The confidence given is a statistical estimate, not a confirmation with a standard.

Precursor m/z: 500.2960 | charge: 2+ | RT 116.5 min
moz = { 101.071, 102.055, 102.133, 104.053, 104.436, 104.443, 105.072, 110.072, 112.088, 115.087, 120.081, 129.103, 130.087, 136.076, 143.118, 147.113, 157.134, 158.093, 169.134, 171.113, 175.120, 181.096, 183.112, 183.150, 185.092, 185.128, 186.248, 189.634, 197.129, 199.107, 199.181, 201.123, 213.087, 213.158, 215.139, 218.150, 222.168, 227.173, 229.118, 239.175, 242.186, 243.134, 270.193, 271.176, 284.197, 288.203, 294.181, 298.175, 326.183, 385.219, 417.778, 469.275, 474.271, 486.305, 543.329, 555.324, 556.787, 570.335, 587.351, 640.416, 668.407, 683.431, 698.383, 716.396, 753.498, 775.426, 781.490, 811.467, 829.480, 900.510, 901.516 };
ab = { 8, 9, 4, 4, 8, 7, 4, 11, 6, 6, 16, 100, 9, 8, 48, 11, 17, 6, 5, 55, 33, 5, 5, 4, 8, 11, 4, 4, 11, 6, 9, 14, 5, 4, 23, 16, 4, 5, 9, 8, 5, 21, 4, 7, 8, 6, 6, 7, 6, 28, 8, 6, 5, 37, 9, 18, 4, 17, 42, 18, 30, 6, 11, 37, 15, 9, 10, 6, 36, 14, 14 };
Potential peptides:
1. VALETPTLR (prob. 99%)
PTMs: none; Formula: C44H78N12O14; Theoretical neutral mass: 998.5760 Da; Mass error: +1.4 ppm; Bonds covered: 7 of 8; Source protein: Malonyl-CoA synthase (L490_3206, A0ABR4R9R2); Protein positions: 21-29; Neutral mass: 998.577 Da
Explained peaks: 102.06 (imm E), 112.09 (imm R-NH3), 143.12 (a2), 158.09 (y1-NH3), 171.11 (b2), 175.12 (y1), 270.19 (y2-H2O), 271.18 (y2-NH3), 284.20 (b3), 288.20 (y2), 294.18 (y5^2+), 469.28 (y4-NH3), 486.31 (y4), 587.35 (y5), 698.38 (y6-H2O), 716.40 (y6), 811.47 (y7-H2O), 829.48 (y7), 900.51 (y8), 901.52 (y8 isotope)

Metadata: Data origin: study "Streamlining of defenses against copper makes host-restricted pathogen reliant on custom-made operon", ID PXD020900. Sample: Bordetella bronchiseptica. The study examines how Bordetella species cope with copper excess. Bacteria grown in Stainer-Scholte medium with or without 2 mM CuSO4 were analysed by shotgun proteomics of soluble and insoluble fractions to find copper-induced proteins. Cleavage enzyme: trypsin. Acquisition was done on Q Exactive.